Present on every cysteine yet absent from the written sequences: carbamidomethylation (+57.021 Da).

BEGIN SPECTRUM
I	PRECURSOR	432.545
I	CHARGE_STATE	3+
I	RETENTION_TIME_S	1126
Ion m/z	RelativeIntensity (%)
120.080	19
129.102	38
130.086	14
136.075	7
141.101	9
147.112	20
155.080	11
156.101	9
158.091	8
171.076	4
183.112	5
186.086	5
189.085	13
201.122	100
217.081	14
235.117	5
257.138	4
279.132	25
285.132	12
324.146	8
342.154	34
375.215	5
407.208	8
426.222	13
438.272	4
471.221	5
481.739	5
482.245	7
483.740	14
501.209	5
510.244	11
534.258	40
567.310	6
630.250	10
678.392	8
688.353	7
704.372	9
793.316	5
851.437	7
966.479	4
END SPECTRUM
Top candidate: DISEFHEYKK [0.99]
Elemental formula: C59H86N14O19; Monoisotopic mass: 1294.6194 Da; Intensity explained: 62%; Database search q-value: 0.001; Protein match: Ribosome-binding protein 1 (tcc-1, Q9GRZ9); Protein positions: 419-428; Measured neutral mass: 1294.613 Da
Peak identities: 201.122 = a(2) | 534.258 = y(8) 2+ | 129.102 = y(1)-H2O | 147.112 = y(1) | 120.080 = immonium F | 217.081 = int. SE | 130.086 = y(1)-NH3 | 189.085 = int. SE-CO | 426.222 = y(6) 2+ | 285.132 = int. FH | 704.372 = y(5) | 851.437 = y(6) | 136.075 = immonium Y | 567.310 = y(4) | 481.739 = y(7)-H2O 2+ | 501.209 = int. SEFH | 257.138 = int. FH-CO | 438.272 = y(3)

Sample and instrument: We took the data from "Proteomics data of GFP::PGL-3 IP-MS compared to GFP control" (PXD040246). The specimen is from Caenorhabditis elegans. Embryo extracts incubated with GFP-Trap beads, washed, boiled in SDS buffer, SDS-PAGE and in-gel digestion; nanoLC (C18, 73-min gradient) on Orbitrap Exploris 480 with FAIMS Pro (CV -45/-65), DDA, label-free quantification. Peptides were produced with trypsin as the protease. Which instrument and fragmentation? Orbitrap Exploris 480 and HCD.